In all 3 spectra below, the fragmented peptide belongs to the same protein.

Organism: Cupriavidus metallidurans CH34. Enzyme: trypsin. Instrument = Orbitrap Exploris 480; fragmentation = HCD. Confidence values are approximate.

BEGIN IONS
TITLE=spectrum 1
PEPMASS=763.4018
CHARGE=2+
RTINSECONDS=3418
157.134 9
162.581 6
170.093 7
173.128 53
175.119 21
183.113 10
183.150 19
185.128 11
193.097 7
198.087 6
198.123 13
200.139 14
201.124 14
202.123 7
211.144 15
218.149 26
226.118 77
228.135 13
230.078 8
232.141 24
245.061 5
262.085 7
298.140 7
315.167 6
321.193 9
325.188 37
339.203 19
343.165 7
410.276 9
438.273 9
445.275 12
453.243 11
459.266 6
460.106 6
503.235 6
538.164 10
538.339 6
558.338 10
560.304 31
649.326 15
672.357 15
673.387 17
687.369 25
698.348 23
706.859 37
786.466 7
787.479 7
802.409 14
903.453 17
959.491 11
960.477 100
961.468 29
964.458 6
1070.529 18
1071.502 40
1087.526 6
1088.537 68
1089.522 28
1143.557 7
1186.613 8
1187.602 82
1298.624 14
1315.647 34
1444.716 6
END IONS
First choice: LPQVQGTN[+0.9840]EVQVGR, 0.99
Peak annotations:
  175.12 y1+
  183.15 a2+
  198.12 internal-PQ-CO
  200.14 internal-QV-CO
  211.14 b2+
  226.12 internal-PQ
  228.14 internal-QV
  232.14 y2+
  321.19 b3-H2O+
  325.19 internal-PQV
  339.20 b3+
  410.28 a4+
  438.27 b4+
  453.24 internal-PQVQ
  459.27 y4+
  558.34 y5+
  649.33 y12-H2O++
  687.37 y6+
  698.35 y13-NH3++
  706.86 y13++
  802.41 y7+
  903.45 y8+
  960.48 y9+
  1070.53 y10-H2O+
  1071.50 y10-NH3+
  1088.54 y10+
  1187.60 y11+
  1298.62 y12-NH3+
  1315.65 y12+

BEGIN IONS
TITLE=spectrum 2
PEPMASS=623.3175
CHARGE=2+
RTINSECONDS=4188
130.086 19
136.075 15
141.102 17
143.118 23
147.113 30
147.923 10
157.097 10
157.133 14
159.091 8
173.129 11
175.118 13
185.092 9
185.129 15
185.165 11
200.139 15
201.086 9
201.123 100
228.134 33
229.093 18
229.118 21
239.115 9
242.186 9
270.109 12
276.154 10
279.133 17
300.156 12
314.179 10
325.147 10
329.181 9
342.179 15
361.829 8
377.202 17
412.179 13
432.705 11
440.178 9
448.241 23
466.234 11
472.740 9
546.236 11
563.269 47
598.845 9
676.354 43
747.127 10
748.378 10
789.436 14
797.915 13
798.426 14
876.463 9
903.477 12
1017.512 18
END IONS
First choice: DLNNLLN[+0.9840]ATEK, 0.99
Peak annotations:
  130.09 y1-NH3+
  147.11 y1+
  200.14 internal-LN-CO
  201.12 a2+
  228.13 internal-LN
  229.09 internal-NN
  229.12 b2+
  276.15 y2+
  300.16 internal-LN[+0.9840]A
  325.15 b3-H2O+
  342.18 internal-LNN
  377.20 y3+
  440.18 b4-NH3+
  448.24 y4+
  546.24 y5-NH3+
  563.27 y5+
  676.35 y6+
  789.44 y7+
  903.48 y8+
  1017.51 y9+

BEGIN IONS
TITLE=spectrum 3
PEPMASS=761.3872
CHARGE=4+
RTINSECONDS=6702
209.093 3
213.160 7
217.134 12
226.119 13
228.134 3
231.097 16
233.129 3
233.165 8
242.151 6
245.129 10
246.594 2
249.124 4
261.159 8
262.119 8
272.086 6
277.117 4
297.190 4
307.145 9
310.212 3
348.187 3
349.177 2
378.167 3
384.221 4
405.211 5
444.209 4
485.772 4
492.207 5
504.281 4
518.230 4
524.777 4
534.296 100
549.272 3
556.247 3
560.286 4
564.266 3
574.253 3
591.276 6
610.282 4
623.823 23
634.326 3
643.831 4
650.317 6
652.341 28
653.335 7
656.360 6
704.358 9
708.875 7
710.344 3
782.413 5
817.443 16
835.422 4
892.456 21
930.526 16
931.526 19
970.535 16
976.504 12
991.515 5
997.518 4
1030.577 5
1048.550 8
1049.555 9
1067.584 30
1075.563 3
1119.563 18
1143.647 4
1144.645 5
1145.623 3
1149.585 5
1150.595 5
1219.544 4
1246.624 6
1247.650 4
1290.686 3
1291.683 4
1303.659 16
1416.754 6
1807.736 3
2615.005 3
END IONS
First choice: AGLSDENKPYGSFLFLGPTGVGK[+57.0215]TELC[+57.0215]K, 0.90
Peak annotations:
  242.15 b3+
  307.15 y2+
  405.21 internal-GSFL
  444.21 b5+
  524.78 y9++
  549.27 y4+
  610.28 b12++
  623.82 y11++
  643.83 y12-NH3++
  650.32 y5+
  652.34 y12++
  708.88 y13++
  782.41 y14++
  835.42 y6+
  892.46 y7+
  991.52 y8+
  1048.55 y9+
  1049.56 y9+ iso1
  1149.59 y10+
  1150.60 y10+ iso1
  1219.54 b12+
  1246.62 y11+
  1247.65 b24++
  1303.66 y12+
  1416.75 y13+

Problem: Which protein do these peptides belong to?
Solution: Chaperone protein ClpB (clpB, Q1LLY8).

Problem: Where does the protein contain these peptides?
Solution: LPQVQGTNEVQVGR (71-84), DLNNLLNATEK (85-95), AGLSDENKPYGSFLFLGPTGVGKTELCK (592-619).

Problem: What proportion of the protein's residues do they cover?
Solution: Sequence coverage: 53/862 residues, 6%.